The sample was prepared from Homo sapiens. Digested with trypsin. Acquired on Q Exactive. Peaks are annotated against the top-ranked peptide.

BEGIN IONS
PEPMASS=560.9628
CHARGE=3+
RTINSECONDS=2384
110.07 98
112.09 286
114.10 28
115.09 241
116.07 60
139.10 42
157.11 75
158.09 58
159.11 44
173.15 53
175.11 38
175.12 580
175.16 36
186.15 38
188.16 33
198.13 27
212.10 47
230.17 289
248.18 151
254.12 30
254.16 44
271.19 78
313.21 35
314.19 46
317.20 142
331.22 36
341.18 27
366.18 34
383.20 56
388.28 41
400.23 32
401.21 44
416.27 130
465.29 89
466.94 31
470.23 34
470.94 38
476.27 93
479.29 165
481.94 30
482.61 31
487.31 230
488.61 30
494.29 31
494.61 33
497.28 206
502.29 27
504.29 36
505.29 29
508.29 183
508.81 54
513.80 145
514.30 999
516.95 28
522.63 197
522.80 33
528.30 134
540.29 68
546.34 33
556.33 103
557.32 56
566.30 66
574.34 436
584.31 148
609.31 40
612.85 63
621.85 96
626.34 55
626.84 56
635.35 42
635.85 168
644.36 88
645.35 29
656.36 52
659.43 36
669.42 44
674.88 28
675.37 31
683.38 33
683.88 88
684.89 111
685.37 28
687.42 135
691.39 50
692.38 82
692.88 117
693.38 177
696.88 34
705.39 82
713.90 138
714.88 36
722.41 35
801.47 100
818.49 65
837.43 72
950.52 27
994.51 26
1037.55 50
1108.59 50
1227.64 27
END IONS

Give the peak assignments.
112.09 (immonium R-NH3) | 157.11 (y1-H2O) | 158.09 (y1-NH3) | 175.12 (y1) | 230.17 (tag ion) | 313.21 (y2-H2O) | 314.19 (y2-NH3) | 317.20 (b1) | 331.22 (y2) | 383.20 (int. PER) | 388.28 (a2) | 416.27 (b2) | 479.29 (b7++) | 487.31 (b3) | 505.29 (y8-H3PO4++) | 513.80 (b8-H3PO4++) | 528.30 (prec-H3PO4+++) | 540.29 (y4-NH3) | 546.34 (a4) | 556.33 (b4-H2O) | 557.32 (y4) | 574.34 (b4) | 584.31 (y10-H3PO4++) | 626.34 (y5-H3PO4) | 626.84 (b10-H3PO4++) | 659.43 (a5) | 669.42 (b5-H2O) | 687.42 (b5) | 801.47 (b6)

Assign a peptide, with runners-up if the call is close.
1) [+229.1629]-SVASLNRS[+79.9663]PERR, probability 0.99

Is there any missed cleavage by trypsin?
Count: 2. Location: after R7 and R11.